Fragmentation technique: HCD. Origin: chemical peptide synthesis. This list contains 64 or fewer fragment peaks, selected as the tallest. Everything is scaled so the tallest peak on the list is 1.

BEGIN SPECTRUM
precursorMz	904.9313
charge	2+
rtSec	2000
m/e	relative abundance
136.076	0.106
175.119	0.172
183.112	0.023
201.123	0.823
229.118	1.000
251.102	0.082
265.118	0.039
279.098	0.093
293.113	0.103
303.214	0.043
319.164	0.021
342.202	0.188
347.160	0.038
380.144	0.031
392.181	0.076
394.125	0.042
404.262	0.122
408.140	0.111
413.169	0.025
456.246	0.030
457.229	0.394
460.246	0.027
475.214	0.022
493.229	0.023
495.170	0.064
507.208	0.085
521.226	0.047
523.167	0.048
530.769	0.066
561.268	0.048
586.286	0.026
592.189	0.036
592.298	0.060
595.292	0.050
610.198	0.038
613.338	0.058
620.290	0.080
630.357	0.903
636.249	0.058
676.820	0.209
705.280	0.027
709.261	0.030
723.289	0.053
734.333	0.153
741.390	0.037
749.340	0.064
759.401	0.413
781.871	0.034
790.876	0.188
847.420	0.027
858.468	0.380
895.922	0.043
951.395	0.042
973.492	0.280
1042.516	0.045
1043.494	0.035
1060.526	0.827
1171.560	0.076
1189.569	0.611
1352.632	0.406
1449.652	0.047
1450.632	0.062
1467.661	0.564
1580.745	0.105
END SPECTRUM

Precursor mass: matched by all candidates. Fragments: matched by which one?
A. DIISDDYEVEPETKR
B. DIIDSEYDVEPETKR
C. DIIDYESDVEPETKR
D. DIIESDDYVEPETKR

Answer C: DIIDYESDVEPETKR.

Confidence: almost certain, 99%
Assigned peaks: 229.118 b2, 630.357 y5, 1060.526 y9, 201.123 a2, 1189.569 y10, 1467.661 y12, 759.401 y6, 1352.632 y11, 457.229 b4, 858.468 y7, 973.492 y8, 676.820 y11²⁺, 790.876 y13²⁺, 342.202 b3, 175.119 y1, 734.333 y12²⁺, 404.262 y3, 408.140 internal DYE, 136.076 Imm-Y, 1580.745 y13, 293.113 internal YE, 279.098 internal DY, 251.102 internal DY-CO, 620.290 b5, 1171.560 y10-H2O, 392.181 internal IDY, 530.769 y9²⁺, 495.170 internal DYES, 749.340 b6, 1450.632 y12-NH3, 592.298 a5, 595.292 y10²⁺, 1449.652 y12-H2O, 521.226 internal IDYE, 1042.516 y9-H2O, 895.922 prec-H2O²⁺, 303.214 y2, 951.395 b8, 265.118 internal YE-CO, 741.390 y6-H2O, 1043.494 y9-NH3, 781.871 y13-H2O²⁺, 380.144 internal YES, 456.246 internal PETK, 847.420 y14²⁺, 586.286 y10-H2O²⁺